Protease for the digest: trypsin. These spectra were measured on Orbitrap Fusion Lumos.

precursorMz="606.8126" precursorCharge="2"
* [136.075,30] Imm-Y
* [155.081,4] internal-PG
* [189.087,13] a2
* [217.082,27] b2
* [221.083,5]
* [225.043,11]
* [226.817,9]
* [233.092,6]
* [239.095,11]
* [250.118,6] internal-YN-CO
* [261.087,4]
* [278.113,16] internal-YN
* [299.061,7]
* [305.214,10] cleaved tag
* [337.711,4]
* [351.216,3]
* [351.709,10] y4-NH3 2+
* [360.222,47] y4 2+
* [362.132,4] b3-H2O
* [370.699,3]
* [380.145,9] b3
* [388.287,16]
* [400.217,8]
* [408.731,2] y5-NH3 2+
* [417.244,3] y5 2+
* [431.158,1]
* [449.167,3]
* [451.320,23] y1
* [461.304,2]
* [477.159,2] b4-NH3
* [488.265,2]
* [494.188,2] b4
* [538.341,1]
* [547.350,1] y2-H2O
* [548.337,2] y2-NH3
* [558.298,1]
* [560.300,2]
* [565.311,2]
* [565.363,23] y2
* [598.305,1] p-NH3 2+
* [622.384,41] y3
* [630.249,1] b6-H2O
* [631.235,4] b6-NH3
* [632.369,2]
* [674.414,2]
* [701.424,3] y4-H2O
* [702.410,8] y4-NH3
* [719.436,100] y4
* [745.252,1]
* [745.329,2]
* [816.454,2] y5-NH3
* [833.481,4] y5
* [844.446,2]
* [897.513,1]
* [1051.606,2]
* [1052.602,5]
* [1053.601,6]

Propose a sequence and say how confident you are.
SEYNPGNK(tmtpro), confident

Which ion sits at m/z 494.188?
That's b4 at m/z 494.188, in other words the first 4 residues (SEYN), charge 1+.

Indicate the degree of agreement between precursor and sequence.
The theoretical m/z is 606.8126, which gives an error of 0.0 ppm.

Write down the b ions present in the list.
b2, b3 and b4.

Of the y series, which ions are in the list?
y1, y2, y3, y4 and y5.